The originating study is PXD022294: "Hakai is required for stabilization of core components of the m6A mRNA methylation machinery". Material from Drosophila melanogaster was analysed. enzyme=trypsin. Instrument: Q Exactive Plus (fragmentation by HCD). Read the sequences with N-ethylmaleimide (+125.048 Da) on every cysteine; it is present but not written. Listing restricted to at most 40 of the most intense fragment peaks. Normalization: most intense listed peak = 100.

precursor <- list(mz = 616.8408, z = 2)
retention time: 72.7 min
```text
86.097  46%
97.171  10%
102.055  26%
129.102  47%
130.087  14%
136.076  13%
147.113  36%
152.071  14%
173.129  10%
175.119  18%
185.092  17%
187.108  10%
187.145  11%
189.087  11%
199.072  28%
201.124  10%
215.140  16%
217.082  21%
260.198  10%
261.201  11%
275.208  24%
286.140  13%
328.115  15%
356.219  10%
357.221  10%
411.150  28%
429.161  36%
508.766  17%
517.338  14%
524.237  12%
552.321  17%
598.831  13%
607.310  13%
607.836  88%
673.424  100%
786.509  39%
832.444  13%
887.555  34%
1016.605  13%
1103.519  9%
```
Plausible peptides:
* ESETLGVEIKK | 99%
Elemental formula: C53H93N13O20 | Monoisotopic mass: 1231.6660 Da | Cleavages seen: 8 of 10 | Order taken from the database: G6-V7, E8-I9
Peak labels: Imm-L/I 86.10; a1 102.06; y1-H2O 129.10; y1-NH3 130.09; y1 147.11; internal TL-CO 187.15; a2 189.09; b2-H2O 199.07; internal TL 215.14; b2 217.08; y2 275.21; internal GVE 286.14; b3-H2O 328.12; b4-H2O 429.16; y4 517.34; y10^2+ 552.32; precursor-H2O^2+ 607.84; y6 673.42; y7 786.51; y8 887.56; y9 1016.61